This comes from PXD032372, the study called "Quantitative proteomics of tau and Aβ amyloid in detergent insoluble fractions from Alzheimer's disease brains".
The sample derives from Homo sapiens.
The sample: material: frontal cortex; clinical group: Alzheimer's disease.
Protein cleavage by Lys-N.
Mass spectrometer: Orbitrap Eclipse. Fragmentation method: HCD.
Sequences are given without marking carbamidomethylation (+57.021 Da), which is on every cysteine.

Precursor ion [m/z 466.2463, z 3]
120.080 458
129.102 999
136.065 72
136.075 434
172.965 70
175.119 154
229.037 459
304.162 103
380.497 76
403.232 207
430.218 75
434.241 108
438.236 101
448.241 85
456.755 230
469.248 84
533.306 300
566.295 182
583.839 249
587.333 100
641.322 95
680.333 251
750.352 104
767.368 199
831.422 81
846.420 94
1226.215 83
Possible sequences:
1) KTGFVPSNYVER [99%]
PTMs: none | Chemical formula: C63H97N17O19 | Calculated mass: 1395.7147 Da | Precursor error: +1.7 ppm | Intensity explained: 49% | Backbone bonds with an ion: 8 of 11
Annotated peaks:
Imm-F: 120.08
Imm-Y: 136.08
b5+: 533.31
y5+: 680.33
y3+: 403.23
y6+: 767.37
y4+: 566.30
y1+: 175.12
b4+: 434.24
y6-NH3+: 750.35
y2+: 304.16
y7-H2O+: 846.42
b8+: 831.42